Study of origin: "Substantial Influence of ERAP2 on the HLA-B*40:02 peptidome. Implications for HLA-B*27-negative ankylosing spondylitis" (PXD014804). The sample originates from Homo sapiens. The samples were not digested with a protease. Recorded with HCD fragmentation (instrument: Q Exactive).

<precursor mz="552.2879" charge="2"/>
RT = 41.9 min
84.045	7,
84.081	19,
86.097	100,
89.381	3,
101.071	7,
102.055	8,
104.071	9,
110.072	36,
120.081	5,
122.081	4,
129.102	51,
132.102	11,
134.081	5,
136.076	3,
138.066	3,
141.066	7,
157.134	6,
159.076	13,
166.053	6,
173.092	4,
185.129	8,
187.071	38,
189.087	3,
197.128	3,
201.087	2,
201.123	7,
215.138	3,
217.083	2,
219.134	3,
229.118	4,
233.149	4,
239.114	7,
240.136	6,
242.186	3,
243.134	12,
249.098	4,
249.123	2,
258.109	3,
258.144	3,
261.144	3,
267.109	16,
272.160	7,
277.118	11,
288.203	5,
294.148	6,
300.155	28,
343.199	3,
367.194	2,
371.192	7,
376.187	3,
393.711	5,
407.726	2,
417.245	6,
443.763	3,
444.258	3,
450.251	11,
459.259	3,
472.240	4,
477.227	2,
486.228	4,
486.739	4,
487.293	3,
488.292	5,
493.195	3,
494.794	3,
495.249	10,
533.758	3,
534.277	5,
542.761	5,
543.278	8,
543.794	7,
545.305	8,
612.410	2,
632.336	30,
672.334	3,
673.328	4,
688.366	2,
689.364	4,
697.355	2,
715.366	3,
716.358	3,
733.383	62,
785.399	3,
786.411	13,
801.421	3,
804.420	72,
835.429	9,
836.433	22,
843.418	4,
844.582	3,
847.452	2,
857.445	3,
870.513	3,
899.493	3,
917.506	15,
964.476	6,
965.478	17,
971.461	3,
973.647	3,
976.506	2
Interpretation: GEIATSQERL (high, 99%)
PTMs: none
Calculated monoisotopic mass: 1102.5619 Da
Share of listed intensity explained: 57%
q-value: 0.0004
Source protein: NFX1-type zinc finger-containing protein 1 (ZNFX1, Q9P2E3)
Protein positions: 1655-1664
Measured neutral mass: 1102.561 Da
Fragment assignments: 132.102 y1, 288.203 y2, 417.245 y3, 545.305 y4, 632.336 y5, 733.383 y6, 367.194 y6^2+, 804.420 y7, 917.506 y8, 459.259 y8^2+, 187.071 b2, 300.155 b3, 371.192 b4, 472.240 b5, 486.739 b9^2+, 715.366 y6-18, 716.358 y6-17, 786.411 y7-18, 393.711 y7-18^2+, 899.493 y8-18, 450.251 y8-18^2+, 159.076 a2, 272.160 a3, 343.199 a4, 543.278 parent-18^2+, 157.134 internal IA-28, 173.092 internal AT, 185.129 internal IA, 189.087 internal TS, 215.138 internal EI-28, 243.134 internal EI, 258.109 internal QE, 84.045 imm. E-18, 86.097 imm. L/I, 101.071 imm. Q, 102.055 imm. E